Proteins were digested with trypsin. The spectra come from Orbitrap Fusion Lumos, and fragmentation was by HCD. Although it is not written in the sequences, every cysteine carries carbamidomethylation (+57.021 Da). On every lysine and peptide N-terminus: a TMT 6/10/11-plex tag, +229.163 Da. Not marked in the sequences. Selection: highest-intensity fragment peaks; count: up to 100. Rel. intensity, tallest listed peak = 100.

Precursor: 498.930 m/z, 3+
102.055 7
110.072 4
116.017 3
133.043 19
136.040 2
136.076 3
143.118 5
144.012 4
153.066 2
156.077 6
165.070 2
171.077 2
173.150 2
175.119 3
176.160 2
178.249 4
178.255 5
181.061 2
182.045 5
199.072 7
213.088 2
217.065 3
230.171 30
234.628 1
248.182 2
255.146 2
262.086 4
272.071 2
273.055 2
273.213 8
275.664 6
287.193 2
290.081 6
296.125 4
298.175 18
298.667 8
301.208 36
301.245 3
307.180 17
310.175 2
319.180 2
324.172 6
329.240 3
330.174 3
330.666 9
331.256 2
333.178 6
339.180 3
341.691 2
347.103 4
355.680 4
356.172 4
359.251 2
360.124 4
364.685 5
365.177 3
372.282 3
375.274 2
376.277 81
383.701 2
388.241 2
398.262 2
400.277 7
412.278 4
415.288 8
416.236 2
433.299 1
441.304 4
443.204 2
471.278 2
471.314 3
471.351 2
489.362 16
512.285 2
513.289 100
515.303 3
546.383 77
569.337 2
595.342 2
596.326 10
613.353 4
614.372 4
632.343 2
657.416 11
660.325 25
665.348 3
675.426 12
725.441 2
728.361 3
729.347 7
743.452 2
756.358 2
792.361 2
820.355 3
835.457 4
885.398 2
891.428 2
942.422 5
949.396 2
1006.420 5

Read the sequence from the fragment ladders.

The neutral mass of the precursor (m/z 498.930, 3+) is 1493.768 Da.

y ladder as read from the C-terminus, with water plus a proton (19.018) as the base:
y1 376.277: +357.259 = K(+229.16)
y2 489.362: +113.085 = L/I
y3 546.383: +57.021 = G
y4 675.426: +129.043 = E
y5 835.457: +160.031 = C(+57.02)
The whole peptide (MH+) lies 659.32 above the last y ion, matching a stretch that the mass alone does not identify

b series read N-terminus first; origin at a proton (1.007):
b1 301.208: +300.201 = A with the terminal +229.16
b2 398.262: +97.054 = P
b3 513.289: +115.027 = D
b4 660.325: +147.036 = M(+15.99)
b5 820.355: +160.030 = C(+57.02)
b6 949.396: +129.041 = E
b7 1006.420: +57.024 = G
MH+ - H2O - last b ion: 470.34 = a gap that fits K(+229.16) + L/I (order open)

It matches APDM(+15.99)CEGIK, which is 1493.762 Da by calculation. Caveat: nothing in these steps tells L from I.

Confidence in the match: 99%
What each peak is:
376.28	y1
489.36	y2
546.38	y3
675.43	y4
835.46	y5
301.21	b1
398.26	b2
513.29	b3
660.33	b4
820.36	b5
949.40	b6
1006.42	b7
359.25	y1-NH3
471.35	y2-H2O
657.42	y4-H2O
596.33	b4-CH4SO
756.36	b5-CH4SO
885.40	b6-CH4SO
942.42	b7-CH4SO
273.21	a1
792.36	a5
213.09	int. PD
262.09	int. CE-CO
272.07	int. CE-H2O
290.08	int. CE
347.10	int. CEG
360.12	int. PDM(+15.99)
102.06	immonium E
133.04	immonium C(cam)
230.17	tag ion